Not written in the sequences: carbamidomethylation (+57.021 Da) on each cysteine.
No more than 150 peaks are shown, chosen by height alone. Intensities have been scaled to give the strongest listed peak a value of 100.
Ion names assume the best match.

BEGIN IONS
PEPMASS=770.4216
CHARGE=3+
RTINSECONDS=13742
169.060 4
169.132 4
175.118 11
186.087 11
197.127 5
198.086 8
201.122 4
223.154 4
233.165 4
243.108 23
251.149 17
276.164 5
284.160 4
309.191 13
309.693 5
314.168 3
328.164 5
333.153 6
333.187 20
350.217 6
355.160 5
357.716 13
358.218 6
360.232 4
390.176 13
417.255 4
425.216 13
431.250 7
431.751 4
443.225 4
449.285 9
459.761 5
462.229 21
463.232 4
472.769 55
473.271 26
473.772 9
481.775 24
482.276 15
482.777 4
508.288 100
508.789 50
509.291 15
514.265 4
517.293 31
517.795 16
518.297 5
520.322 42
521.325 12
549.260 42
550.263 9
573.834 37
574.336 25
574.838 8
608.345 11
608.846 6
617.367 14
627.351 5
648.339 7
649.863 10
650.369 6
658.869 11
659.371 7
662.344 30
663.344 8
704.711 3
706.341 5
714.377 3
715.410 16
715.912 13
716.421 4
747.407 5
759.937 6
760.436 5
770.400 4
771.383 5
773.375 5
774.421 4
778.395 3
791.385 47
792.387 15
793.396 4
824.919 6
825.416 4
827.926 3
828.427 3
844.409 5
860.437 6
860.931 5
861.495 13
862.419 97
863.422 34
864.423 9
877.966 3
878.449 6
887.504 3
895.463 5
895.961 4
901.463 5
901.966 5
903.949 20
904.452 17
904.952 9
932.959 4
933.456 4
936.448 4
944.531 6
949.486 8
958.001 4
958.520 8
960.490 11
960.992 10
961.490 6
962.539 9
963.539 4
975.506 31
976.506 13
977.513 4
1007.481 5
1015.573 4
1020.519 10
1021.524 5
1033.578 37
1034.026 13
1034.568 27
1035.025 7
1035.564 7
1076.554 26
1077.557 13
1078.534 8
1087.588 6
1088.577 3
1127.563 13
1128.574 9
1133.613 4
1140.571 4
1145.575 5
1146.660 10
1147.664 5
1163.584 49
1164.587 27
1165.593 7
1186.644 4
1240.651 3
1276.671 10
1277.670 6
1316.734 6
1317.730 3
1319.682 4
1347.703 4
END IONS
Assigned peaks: 175.118 [y1 +R], 276.164 [y2 +T], 333.187 [y3 +G], 462.229 [y4 +E], 549.260 [y5 +S], 662.344 [y6 +L], 791.385 [y7 +E], 862.419 [y8 +A], 975.506 [y9 +L], 1076.554 [y10 +T], 1163.584 [y11 +S], 1276.671 [y12 +I], 1347.703 [y13 +A], 895.463 [y17++], 251.149 [b2 +HL], 350.217 [b3 +V], 449.285 [b4 +V], 520.322 [b5 +A], 309.191 [b6++ +P], 357.716 [b7++ +P], 861.495 [b8 +F], 431.250 [b8++], 962.539 [b9 +T], 481.775 [b9++], 1033.578 [b10 +A], 517.293 [b10++], 1146.660 [b11 +I], 573.834 [b11++], 759.937 [b15++], 773.375 [y7-H2O], 844.409 [y8-H2O], 1145.575 [y11-H2O], 944.531 [b9-H2O], 472.769 [b9-H2O++], 1015.573 [b10-H2O], 508.288 [b10-H2O++], 608.345 [b12-H2O++], 1316.734 [b13-H2O], 658.869 [b13-H2O++], 715.410 [b14-H2O++], 223.154 [a2], 201.122 [internal-IS], 314.168 [internal-LAE], 443.225 [internal-PPFT], 514.265 [internal-PPFTA], 627.351 [internal-PPFTAI], 309.693 [b6++ iso1], 358.218 [b7++ iso1], 431.751 [b8++ iso1], 463.232 [y4 iso1], 473.271 [b9-H2O++ iso1], 473.772 [b9-H2O++ iso2], 482.276 [b9++ iso1], 482.777 [b9++ iso2], 508.789 [b10-H2O++ iso1], 509.291 [b10-H2O++ iso2], 517.795 [b10++ iso1], 518.297 [b10++ iso2], 521.325 [b5 iso1], 550.263 [y5 iso1], 574.336 [b11++ iso1], 574.838 [b11++ iso2], 608.846 [b12-H2O++ iso1], 659.371 [b13-H2O++ iso1], 663.344 [y6 iso1], 715.912 [b14-H2O++ iso1], 760.436 [b15++ iso1], 792.387 [y7 iso1], 793.396 [y7 iso2], 863.422 [y8 iso1], 864.423 [y8 iso2], 895.961 [y17++ iso1], 963.539 [b9 iso1], 976.506 [y9 iso1], 977.513 [y9 iso2], 1077.557 [y10 iso1], 1147.664 [b11 iso1], 1164.587 [y11 iso1], 1165.593 [y11 iso2], 1277.670 [y12 iso1], 1317.730 [b13-H2O iso1]
Peptide call: HLVVAPPFTAISTLAELSEGTR - firm, 99%
Calculated mass: 2308.2427 Da
Precursor error: +0.1 ppm
Backbone bonds with an ion: 20 of 21
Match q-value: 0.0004
Stretches of unproven order: H1-L2

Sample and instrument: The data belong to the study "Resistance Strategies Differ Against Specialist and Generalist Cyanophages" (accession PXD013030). Conditions of this sample: organism: Synechococcus; treatment: cyanophage infection. The proteins had been digested by trypsin. Spectra were recorded on Q Exactive using HCD fragmentation.